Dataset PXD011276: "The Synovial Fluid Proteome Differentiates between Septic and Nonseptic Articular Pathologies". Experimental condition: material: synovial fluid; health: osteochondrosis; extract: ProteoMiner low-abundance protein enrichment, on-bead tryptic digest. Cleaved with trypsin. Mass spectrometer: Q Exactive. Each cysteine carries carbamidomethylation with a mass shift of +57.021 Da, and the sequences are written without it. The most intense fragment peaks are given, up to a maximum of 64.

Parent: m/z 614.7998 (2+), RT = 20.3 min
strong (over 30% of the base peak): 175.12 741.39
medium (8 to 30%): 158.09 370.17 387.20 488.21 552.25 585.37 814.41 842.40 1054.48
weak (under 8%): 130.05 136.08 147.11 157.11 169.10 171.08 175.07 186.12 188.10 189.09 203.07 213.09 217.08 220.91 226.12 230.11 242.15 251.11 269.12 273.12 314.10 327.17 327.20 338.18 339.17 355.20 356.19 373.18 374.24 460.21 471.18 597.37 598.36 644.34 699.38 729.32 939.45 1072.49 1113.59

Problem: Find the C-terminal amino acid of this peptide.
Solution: That is arginine (R).

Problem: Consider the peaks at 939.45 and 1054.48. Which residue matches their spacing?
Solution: The residue matching the gap of 115.03 is aspartate (D), residue mass 115.03.

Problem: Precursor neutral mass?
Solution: Take the m/z, subtract 1.00728, multiply what remains by 2, and you get 1227.585 Da.

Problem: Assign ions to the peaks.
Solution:
m/z 175.12: y1
m/z 387.20: y3
m/z 644.34: y6
m/z 741.39: y7
m/z 203.07: b2
m/z 488.21: b4
m/z 729.32: b7
m/z 842.40: b8
m/z 939.45: b9
m/z 1054.48: b10
m/z 157.11: y1-H2O
m/z 158.09: y1-NH3
m/z 273.12: y2-NH3
m/z 370.17: y3-NH3
m/z 314.10: b3-H2O
m/z 471.18: b4-NH3
m/z 175.07: a2
m/z 460.21: a4
m/z 814.41: a8
m/z 189.09: SE-CO internal
m/z 213.09: PD internal
m/z 217.08: SE internal
m/z 355.20: PSGI internal
m/z 373.18: SER internal

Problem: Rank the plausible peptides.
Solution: DSERPSGIPDR, near certain

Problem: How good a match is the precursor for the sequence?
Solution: We calculate m/z 614.7995, so the error is +0.5 ppm.

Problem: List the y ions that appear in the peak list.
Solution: y1, y3, y6 and y7.

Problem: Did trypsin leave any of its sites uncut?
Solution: No.

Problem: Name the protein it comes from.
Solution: Immmunoglobulin lambda light chain variable region (IGL, A0A0A1E417), residues 69 to 79.